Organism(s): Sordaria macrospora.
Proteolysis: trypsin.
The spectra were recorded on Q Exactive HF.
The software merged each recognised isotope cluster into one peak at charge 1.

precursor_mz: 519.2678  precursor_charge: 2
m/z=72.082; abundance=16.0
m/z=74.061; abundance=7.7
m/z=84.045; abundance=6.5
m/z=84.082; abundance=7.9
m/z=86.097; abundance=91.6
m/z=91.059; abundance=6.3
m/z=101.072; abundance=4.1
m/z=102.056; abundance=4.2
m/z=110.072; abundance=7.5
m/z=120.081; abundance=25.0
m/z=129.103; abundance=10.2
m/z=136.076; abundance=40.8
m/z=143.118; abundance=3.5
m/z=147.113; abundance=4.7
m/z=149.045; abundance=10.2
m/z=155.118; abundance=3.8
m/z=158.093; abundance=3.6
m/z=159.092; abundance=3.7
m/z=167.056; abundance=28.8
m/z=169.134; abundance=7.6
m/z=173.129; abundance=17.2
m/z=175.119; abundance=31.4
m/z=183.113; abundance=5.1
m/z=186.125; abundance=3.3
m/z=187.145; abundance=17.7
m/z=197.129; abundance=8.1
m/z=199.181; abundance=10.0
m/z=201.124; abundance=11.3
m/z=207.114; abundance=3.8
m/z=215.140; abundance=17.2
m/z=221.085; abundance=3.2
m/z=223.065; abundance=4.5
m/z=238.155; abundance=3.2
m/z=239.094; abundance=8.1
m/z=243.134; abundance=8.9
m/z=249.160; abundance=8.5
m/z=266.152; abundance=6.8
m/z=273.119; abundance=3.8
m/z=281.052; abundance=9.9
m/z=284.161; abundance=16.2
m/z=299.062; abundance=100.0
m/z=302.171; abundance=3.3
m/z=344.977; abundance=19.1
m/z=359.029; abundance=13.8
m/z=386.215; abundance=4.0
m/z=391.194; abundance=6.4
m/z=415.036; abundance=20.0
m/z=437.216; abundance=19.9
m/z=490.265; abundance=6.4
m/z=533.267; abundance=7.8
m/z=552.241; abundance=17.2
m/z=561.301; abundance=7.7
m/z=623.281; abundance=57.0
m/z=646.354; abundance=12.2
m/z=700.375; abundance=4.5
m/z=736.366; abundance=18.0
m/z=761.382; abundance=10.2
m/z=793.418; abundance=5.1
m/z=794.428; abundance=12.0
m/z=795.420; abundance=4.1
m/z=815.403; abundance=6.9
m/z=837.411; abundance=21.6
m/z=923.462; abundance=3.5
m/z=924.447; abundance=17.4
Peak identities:
y1	175.119
y3	437.216
y4	552.241
y5	623.281
y6	736.366
y7	837.411
y8	924.447
b2	201.124
b3	302.171
y1-NH3	158.093
y2-NH3	273.119
b2-H2O	183.113
b3-H2O	284.161
a2	173.129
internal TI-CO	187.145
internal TI-H2O	197.129
internal TI	215.140
T immonium	74.061
L/I immonium	86.097
F immonium	120.081
Assignment: LSTIADFDR, 99%
Molecular formula: C45H72N12O16 | Error: +2.0 ppm | Cleavages seen: 7 of 8 | From protein: Uncharacterized protein (SMACR_01630, A0A8S8ZWR4) | Position in protein: 1521-1529 | Neutral mass: 1036.521 Da | Order not shown by the fragments: F7-D8